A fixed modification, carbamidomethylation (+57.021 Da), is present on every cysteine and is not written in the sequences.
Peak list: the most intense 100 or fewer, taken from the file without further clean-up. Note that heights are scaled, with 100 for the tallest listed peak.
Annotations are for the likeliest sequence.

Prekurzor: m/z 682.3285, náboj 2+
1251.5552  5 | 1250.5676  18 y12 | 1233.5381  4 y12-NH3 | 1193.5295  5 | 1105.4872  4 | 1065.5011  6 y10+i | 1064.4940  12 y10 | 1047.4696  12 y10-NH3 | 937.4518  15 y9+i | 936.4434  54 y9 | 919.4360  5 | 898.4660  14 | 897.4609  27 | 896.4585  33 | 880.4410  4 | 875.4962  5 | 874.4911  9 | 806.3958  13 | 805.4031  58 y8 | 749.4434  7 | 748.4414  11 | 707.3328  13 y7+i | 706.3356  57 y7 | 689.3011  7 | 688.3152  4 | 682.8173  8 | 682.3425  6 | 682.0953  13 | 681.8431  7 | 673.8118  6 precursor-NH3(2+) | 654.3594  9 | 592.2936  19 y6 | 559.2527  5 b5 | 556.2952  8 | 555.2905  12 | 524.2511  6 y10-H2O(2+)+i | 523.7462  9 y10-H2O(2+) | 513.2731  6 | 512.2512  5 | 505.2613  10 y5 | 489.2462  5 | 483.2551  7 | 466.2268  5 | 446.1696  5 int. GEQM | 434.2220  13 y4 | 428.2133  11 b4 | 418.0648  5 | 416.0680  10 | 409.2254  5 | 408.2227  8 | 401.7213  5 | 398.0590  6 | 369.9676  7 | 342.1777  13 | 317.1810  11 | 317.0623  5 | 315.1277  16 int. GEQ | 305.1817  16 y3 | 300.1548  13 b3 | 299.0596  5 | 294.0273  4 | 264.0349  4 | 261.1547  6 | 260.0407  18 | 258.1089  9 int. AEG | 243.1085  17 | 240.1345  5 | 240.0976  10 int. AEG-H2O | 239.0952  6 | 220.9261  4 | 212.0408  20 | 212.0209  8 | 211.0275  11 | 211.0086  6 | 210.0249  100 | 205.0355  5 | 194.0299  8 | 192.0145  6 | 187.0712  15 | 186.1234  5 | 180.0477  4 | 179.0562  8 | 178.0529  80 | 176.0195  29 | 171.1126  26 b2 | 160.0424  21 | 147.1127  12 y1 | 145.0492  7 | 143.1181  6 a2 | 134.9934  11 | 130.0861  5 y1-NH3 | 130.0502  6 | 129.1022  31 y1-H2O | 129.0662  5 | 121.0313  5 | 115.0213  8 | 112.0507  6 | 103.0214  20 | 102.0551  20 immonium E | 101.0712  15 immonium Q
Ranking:
1) LGEQMVNSAEGTK, near certain
Theoretical neutral mass: 1362.6449 Da | Precursor mass error: -1.8 ppm | Explained intensity: 39% | Bond coverage: 11 of 12 | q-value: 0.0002 | Stretches of unproven order: G11-T12

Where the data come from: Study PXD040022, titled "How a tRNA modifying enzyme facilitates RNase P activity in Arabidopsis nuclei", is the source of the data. The sample under study is from Nicotiana benthamiana. The sample: material: leaves; extract: immunoprecipitation. Protease used: trypsin. The experiment used Q Exactive as its mass spectrometer.